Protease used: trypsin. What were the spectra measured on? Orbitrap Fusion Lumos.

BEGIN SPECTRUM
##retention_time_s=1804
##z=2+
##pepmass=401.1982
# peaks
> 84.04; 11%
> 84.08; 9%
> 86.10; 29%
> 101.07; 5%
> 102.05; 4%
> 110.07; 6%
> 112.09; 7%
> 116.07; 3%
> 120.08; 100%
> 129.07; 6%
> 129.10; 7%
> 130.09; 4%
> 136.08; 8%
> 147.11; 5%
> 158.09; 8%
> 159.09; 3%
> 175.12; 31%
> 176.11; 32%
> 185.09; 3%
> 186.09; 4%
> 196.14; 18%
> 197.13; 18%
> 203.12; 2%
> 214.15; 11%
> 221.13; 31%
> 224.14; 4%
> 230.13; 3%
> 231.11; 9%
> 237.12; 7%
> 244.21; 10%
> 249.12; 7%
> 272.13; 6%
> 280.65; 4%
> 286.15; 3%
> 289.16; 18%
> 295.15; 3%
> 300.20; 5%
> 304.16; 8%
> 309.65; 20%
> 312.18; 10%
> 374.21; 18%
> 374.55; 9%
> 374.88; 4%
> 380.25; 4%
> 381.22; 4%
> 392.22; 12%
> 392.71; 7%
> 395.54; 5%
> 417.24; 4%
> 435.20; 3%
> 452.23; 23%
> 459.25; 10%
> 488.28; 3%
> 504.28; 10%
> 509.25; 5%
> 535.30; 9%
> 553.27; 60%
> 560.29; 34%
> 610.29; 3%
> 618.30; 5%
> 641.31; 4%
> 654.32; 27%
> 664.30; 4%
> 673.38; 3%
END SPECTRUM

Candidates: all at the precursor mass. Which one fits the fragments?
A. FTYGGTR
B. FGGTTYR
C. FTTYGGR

FTTYGGR, listed as C. Ion types: b and y; matched: 4 for A, 2 for B and 6 for C.

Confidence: 0.99
Peak annotations: immonium R-NH3 112.09, immonium F 120.08, immonium Y 136.08, y1-NH3 158.09, y1 175.12, a2 221.13, b2-H2O 231.11, b2 249.12, y3-NH3 272.13, y3 289.16, y4-NH3 435.20, y4 452.23, y5 553.27, y6 654.32